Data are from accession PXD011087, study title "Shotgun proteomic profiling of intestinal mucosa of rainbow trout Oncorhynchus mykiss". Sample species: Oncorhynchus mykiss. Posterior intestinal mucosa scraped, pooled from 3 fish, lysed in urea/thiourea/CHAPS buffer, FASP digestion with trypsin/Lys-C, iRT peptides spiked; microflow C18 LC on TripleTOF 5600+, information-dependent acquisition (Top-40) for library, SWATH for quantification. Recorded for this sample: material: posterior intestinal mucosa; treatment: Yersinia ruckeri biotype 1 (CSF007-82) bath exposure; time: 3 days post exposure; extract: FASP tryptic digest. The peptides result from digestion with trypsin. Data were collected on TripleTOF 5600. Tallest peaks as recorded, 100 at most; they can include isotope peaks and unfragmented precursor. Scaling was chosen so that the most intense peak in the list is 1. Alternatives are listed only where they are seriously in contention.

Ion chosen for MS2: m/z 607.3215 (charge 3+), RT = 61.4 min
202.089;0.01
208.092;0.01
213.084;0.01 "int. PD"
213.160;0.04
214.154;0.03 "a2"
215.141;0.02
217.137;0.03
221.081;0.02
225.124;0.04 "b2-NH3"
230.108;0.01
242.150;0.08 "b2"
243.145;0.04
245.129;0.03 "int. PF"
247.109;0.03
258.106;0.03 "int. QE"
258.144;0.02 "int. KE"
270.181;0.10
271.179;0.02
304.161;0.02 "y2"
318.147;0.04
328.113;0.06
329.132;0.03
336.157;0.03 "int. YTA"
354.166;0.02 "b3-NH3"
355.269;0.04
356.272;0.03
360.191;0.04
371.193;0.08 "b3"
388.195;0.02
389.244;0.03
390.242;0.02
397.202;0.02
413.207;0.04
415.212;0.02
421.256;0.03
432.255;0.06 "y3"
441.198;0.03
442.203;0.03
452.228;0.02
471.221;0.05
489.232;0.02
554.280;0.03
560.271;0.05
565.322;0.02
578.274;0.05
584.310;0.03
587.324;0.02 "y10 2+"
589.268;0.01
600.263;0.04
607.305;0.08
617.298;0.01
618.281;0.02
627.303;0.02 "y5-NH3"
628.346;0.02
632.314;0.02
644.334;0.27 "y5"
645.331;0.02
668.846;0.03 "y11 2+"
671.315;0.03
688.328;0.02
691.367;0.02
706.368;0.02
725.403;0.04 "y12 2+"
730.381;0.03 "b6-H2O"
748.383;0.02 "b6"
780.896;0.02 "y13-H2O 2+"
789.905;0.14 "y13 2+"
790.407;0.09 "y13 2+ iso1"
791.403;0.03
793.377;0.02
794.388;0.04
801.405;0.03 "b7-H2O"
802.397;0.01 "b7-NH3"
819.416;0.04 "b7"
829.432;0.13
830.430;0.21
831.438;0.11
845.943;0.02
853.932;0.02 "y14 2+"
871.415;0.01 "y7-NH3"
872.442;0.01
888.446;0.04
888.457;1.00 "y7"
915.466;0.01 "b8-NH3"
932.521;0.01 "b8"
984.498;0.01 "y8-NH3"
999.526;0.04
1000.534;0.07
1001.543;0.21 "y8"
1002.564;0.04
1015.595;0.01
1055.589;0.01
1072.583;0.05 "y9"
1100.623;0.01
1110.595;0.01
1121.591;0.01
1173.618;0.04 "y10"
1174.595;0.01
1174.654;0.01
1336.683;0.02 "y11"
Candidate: LQELYTAIPFPDKER
ID confidence: firm
Chemical formula: C84H130N20O25
Precursor mass error: -4.9 ppm
Share of listed intensity explained: 54%
From protein: Zgc:162396 (LOC110520216, A0A8C7Q995)
Protein positions: 182-196
Organism: Oncorhynchus mykiss
Measured neutral mass: 1818.943 Da
Residues whose order the peaks leave open: P9-F10, P11-D12, E14-R15